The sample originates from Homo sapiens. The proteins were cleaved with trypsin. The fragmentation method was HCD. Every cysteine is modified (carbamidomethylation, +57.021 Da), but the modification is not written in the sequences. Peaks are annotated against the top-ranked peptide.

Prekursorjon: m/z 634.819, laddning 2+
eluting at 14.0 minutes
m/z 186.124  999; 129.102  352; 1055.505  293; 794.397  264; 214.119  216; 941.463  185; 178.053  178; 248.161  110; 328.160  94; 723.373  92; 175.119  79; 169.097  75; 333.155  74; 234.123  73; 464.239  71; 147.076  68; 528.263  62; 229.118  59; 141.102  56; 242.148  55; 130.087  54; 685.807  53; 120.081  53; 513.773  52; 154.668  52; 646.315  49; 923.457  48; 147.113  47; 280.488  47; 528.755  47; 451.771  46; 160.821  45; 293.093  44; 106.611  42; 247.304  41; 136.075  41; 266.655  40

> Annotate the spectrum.
147.113 y1 +K; 248.161 y2 +T; 464.239 y4 +SE; 723.373 y6 +MK; 794.397 y7 +A; 941.463 y8 +F; 1055.505 y9 +N; 528.263 y9²⁺; 214.119 b2 +NV; 328.160 b3 +N; 129.102 y1-H2O; 130.087 y1-NH3; 923.457 y8-H2O; 186.124 a2; 333.155 int(NFA); 120.081 Imm-F

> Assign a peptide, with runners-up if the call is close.
NVNFAMKSETK (99%)

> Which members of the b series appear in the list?
b2 and b3.